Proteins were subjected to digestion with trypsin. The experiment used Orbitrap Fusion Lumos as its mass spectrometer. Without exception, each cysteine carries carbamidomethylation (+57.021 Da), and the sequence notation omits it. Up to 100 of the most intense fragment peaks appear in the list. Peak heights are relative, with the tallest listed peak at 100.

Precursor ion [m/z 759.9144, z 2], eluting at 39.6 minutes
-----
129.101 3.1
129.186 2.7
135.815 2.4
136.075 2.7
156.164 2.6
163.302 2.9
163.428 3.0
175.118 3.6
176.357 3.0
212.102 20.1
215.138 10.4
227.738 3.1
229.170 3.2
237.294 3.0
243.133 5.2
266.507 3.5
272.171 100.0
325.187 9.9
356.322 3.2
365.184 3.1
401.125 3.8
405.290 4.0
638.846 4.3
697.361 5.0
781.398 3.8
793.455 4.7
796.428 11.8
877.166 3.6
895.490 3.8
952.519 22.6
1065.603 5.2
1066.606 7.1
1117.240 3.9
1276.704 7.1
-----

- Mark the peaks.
  y1 +R = 175.118; y2 +P = 272.171; y6 = 697.361; y7 +V = 796.428; y8 +V = 895.490; y9 +G = 952.519; y10 +I = 1065.603; y12 +PN = 1276.704; y12^2 = 638.846; b2 +IE = 243.133; a2 = 215.138; internal PN = 212.102; internal PNI = 325.187

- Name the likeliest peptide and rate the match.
  - IEPNIGVVNVPDPR (99%)

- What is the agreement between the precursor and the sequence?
  The calculated value is m/z 759.9174, and the resulting error is -3.9 ppm.